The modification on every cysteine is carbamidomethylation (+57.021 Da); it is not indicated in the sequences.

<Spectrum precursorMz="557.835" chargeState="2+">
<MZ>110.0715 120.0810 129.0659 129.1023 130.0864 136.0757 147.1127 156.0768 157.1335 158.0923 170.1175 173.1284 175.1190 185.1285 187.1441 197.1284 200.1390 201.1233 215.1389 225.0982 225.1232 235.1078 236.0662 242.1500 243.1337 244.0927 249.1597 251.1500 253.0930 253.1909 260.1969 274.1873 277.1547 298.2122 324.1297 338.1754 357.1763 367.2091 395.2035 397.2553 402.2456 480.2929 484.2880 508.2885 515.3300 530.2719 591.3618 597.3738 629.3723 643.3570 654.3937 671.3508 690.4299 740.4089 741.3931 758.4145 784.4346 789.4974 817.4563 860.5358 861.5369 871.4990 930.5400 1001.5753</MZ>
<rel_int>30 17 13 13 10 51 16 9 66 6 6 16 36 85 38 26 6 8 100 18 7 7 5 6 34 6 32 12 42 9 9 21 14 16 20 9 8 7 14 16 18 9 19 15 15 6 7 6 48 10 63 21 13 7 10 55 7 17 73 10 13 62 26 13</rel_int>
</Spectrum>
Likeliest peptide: LALYGLSHLK, firm, 99%
PTMs: none | Molecular formula: C53H87N13O13 | Calculated monoisotopic mass: 1113.6546 Da | Intensity explained: 37% | Backbone bonds with an ion: 9 of 9 | Neutral mass: 1113.655 Da | Residues the ladder does not order: none
Peaks accounted for: {"imm H": 110.0715, "y1-H2O": 129.1023, "y1-NH3": 130.0864, "imm Y": 136.0757, "y1": 147.1127, "a2": 157.1335, "b2": 185.1285, "y2": 260.1969, "b3": 298.2122, "int. GLSH": 395.2035, "y3": 397.2553, "y4": 484.2880, "y5": 597.3738, "y6": 654.3937, "y7": 817.4563, "y8": 930.5400, "y9": 1001.5753}

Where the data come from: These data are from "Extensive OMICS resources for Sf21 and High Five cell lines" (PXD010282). The study's record names Spodoptera frugiperda and Trichoplusia ni. Sample conditions: strain: Sf21; material: cells; extract: tryptic peptides, high pH reversed-phase prefractionated; method: MaxQuant Andromeda peak list, HCD FTMS. Enzyme used for proteolysis: trypsin. Fragments with a clear isotope pattern were recalculated as singly charged ions.